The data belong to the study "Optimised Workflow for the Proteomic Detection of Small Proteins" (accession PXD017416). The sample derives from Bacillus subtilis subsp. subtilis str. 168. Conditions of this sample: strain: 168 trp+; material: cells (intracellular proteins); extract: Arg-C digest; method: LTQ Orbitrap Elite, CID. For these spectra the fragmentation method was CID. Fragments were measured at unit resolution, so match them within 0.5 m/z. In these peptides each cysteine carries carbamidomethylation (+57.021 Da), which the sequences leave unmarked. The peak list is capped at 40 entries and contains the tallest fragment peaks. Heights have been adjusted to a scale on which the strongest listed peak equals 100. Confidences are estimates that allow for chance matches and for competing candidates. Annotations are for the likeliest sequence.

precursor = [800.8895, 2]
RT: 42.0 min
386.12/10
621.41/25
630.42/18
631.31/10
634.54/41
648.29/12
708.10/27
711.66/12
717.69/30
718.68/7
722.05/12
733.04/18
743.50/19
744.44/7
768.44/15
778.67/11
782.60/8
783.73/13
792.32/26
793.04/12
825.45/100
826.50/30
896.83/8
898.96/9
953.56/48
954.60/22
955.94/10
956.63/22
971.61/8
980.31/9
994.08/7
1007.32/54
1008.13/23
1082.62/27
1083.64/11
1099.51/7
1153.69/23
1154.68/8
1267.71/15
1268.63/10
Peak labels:
825.45: y7
953.56: y8
634.54: y11++
826.50: y7 M+1
1082.62: y9
708.10: y12++
621.41: y5
1153.69: y10
954.60: y8 M+1
630.42: b5-H2O
1267.71: y11
768.44: y6
648.29: b5
1083.64: y9 M+1
1268.63: y11 M+1
1154.68: y10 M+1
Candidates:
  WFNAEKGFGFIER | 0.99
Calculated mass: 1599.7834 Da | Precursor mass error: -11.8 ppm | Explained intensity: 55% | Cleavages seen: 8 of 12 | Protein: Cold shock protein CspC (cspC, P39158) | Residues whose order the peaks leave open: G9-R13